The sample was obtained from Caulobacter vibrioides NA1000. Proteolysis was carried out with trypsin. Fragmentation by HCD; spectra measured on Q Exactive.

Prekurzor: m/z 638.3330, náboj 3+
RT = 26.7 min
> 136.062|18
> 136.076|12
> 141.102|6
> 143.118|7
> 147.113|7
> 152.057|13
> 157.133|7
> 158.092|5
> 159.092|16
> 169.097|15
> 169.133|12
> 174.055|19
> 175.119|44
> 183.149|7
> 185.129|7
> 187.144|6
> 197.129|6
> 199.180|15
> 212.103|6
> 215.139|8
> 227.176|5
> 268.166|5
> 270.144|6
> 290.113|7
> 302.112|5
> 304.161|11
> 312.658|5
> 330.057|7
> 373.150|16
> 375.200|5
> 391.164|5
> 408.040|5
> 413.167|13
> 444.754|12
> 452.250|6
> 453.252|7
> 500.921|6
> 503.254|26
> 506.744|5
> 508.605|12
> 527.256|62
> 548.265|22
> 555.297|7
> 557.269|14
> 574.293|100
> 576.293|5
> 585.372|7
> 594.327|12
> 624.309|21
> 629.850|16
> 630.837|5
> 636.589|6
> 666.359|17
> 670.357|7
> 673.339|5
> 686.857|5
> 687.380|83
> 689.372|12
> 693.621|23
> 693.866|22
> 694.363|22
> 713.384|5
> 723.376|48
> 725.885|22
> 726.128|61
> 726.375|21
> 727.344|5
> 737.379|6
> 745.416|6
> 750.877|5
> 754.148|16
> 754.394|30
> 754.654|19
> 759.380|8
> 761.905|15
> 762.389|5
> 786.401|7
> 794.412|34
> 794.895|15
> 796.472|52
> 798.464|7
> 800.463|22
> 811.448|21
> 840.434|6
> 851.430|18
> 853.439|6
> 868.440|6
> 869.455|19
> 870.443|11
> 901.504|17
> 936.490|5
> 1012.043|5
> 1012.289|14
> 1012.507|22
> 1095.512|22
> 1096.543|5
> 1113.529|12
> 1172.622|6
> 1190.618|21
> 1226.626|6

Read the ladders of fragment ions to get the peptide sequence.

A neutral mass of 1911.977 Da follows from the precursor at m/z 638.3330 with charge 3+.

Starting from water plus a proton (19.018), the y series reads from the C-terminus:
y1 175.119: +156.101 = R
y2 304.161: +129.042 = E
y3 375.200: +71.039 = A
y4 503.254: +128.054 = Q
y5 574.293: +71.039 = A
y6 687.380: +113.087 = L/I
y7 800.463: +113.083 = L/I
y8 901.504: +101.041 = T
y ion 1190.618: +289.114 = a gap that this step does not resolve
Delta mass, final y ion to intact peptide (MH+): 722.37 = a gap that this step does not resolve

The b-ion series, read from the N-terminus, with a start of 1.007 (one proton):
b ion 527.256: +526.249 = a gap that this step does not resolve
b ion 624.309: +97.053 = P
b ion 723.376: +99.067 = V
b ion 794.412: +71.036 = A
b ion 1113.529: +319.117 = a gap that this step does not resolve
b ion 1226.626: +113.097 = L/I

The complement of y 901.504 lies 218.08 from b 794.412: tentatively A + M(+15.99), or M + S, order unknown

Result: [526.249 Da]PVA[218.08 Da]TLLAQAER, incomplete where a mass is shown. Mass does not tell L from I, so L stands for either.

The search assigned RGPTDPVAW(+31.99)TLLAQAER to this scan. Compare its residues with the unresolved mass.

Gap 526.249 -> RGPTD (526.250)
Gap 218.08 -> W(+31.99) (218.069)
Whole peptide: calculated 1911.980 Da, measured 1911.977.

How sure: 90%
Peak assignments:
- 157.133: LA-CO internal
- 158.092: y1-NH3
- 159.092: imm. W
- 169.133: PV-CO internal
- 175.119: y1
- 185.129: LA internal
- 187.144: TL-CO internal
- 197.129: PV internal
- 199.180: LL-CO internal
- 215.139: TL internal
- 227.176: LL internal
- 268.166: PVA internal
- 290.113: AW(+31.99) internal
- 304.161: y2
- 312.658: b6(2+)
- 375.200: y3
- 503.254: y4
- 506.744: b9(2+)
- 527.256: b5
- 548.265: b10-H2O(2+)
- 557.269: b10(2+)
- 574.293: y5
- 624.309: b6
- 670.357: b12(2+)
- 687.380: y6
- 693.866: y12(2+)
- 694.363: y12(2+)+i
- 723.376: b7
- 794.412: b8
- 800.463: y7
- 870.443: y16-NH3(2+)
- 901.504: y8
- 1095.512: b10-H2O
- 1113.529: b10
- 1190.618: y10
- 1226.626: b11